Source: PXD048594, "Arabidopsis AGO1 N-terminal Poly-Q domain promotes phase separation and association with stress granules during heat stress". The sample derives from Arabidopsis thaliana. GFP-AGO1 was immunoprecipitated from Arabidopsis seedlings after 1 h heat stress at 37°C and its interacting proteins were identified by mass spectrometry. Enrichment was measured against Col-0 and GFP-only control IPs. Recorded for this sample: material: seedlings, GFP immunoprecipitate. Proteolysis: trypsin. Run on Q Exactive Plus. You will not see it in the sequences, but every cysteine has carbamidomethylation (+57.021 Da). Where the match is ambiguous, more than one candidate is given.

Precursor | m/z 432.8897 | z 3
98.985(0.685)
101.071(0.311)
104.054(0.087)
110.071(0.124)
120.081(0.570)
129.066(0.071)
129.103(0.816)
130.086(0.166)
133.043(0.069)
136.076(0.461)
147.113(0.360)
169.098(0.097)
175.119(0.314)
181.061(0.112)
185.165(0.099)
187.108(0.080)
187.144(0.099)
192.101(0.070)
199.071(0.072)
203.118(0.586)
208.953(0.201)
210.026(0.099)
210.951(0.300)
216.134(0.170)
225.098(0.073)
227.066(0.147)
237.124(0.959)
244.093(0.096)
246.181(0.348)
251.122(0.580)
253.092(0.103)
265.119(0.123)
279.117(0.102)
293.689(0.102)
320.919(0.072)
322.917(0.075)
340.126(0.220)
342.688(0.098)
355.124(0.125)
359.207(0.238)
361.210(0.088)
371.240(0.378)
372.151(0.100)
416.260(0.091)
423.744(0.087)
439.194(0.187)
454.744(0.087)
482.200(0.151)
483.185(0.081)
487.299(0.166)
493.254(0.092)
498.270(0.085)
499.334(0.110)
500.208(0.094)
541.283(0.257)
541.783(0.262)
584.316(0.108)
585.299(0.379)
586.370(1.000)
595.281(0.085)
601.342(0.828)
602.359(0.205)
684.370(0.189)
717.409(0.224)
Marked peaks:
101.07,a1
110.07,immonium H
129.10,y1-H2O
130.09,y1-NH3
147.11,y1
227.07,b2-NH3
244.09,b2
246.18,y2
340.13,internal SHD
342.69,y6++
355.12,b3-NH3
361.21,y3
372.15,b3
439.19,internal VSHD
454.74,y8-NH3++
482.20,b4-H2O
483.19,b4-NH3
498.27,y4
500.21,b4
585.30,y5
595.28,b5-H2O
684.37,y6
Plausible peptides:
1. QDQQLVSHDVK (near certain, 99%)
Mods: none
Mass error: +0.2 ppm
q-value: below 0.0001
Precursor neutral mass: 1295.647 Da
Stretches of unproven order: Q1-D2